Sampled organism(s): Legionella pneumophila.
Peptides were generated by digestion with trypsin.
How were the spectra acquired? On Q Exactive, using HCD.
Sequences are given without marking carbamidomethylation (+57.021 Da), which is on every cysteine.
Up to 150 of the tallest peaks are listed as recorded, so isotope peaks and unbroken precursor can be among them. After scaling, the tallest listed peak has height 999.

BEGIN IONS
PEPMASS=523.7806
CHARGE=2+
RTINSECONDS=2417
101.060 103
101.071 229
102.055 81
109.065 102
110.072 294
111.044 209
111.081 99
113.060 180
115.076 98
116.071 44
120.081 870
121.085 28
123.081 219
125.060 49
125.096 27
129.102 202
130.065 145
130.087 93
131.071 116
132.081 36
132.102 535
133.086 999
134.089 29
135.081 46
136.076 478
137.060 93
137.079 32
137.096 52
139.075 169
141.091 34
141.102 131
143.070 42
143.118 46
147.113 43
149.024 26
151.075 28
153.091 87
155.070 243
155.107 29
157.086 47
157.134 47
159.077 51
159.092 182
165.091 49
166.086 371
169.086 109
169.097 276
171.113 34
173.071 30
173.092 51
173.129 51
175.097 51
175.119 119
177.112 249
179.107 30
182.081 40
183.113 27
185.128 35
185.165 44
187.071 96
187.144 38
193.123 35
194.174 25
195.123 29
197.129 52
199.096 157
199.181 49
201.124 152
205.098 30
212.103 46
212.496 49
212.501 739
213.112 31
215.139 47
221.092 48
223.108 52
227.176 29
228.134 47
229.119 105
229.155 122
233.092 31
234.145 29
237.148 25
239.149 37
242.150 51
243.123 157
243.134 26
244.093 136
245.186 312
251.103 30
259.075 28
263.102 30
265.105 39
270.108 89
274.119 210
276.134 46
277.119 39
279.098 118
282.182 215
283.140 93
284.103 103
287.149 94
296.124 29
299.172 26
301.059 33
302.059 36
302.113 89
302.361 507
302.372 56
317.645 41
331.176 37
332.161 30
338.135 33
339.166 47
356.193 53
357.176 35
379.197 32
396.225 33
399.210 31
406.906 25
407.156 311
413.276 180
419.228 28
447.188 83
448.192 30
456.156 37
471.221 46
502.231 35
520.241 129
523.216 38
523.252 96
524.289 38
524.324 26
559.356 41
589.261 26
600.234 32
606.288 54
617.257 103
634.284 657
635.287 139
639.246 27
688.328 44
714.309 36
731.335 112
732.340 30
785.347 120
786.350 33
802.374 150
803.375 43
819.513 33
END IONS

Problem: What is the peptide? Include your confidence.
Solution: YDQLNPALL [99%]

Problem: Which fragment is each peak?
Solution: y1 (132.10); y2 (245.19); y4 (413.28); b2 (279.10); b3 (407.16); b4 (520.24); b5 (634.28); b6 (731.34); b7 (802.37); y2-18 (227.18); b4-18 (502.23); b5-17 (617.26); b6-17 (714.31); b7-17 (785.35); a2 (251.10); a5 (606.29); int(PAL) (282.18); int(NPA) (283.14); int(QLN) (356.19); int(DQL) (357.18); int(LNPA) (396.23); int(DQLN) (471.22); immonium Q (101.07); immonium Y (136.08); immonium Y 13C (137.08); b5 13C (635.29); b6 13C (732.34); b7-17 13C (786.35); b7 13C (803.38)

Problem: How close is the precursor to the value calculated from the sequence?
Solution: m/z (calc) = 523.7795; error = +2.1 ppm.

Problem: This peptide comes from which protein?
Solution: Fe-S protein (JBJ86_12340, A0AAN5PL69), residues 150 to 158; it is shared, with other genes numbering 5.

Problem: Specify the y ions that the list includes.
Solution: y1, y2 and y4.